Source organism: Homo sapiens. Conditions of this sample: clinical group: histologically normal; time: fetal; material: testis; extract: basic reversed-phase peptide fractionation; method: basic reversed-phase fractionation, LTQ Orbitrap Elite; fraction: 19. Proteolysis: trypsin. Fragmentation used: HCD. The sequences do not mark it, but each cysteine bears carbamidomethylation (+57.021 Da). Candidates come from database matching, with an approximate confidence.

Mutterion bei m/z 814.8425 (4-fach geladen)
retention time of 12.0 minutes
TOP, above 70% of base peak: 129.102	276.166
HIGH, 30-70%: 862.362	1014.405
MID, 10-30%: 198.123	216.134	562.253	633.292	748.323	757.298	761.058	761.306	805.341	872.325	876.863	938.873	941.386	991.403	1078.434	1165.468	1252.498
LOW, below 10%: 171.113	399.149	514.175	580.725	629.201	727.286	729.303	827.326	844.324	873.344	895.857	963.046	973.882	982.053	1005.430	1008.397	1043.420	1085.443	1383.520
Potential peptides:
  KSPGDEDDKDCKEEENKSSSEGGDAGNDTR (99%)
Mods: only the fixed ones
Elemental formula: C124H198N40O61S
Monoisotopic mass: 3255.3342 Da
Mass error: +2.1 ppm
Share of listed intensity explained: 74%
Bonds covered: 21 of 29
Protein: Hepatoma-derived growth factor-related protein 3 (HDGFL3, Q9Y3E1)
Protein positions: 161-190
Precursor neutral mass: 3255.341 Da
Identified fragments: {"b2-H2O": 198.123, "b2": 216.134, "y2": 276.166, "int(PGDE)": 399.149, "int(PGDED)": 514.175, "y5": 562.253, "int(PGDEDD)": 629.201, "y6": 633.292, "b7": 729.303, "y7": 748.323, "y28⁴⁺": 761.058, "y28⁴⁺+i": 761.306, "y8": 805.341, "b8": 844.324, "y9": 862.362, "b15-NH3²⁺": 873.344, "y17²⁺": 876.863, "b16²⁺": 938.873, "y18²⁺": 941.386, "y26³⁺": 963.046, "y27³⁺": 982.053, "y10": 991.403, "y19²⁺": 1005.430, "y28³⁺": 1014.405, "y29³⁺": 1043.420, "y11": 1078.434, "y20²⁺": 1085.443, "y12": 1165.468, "y13": 1252.498}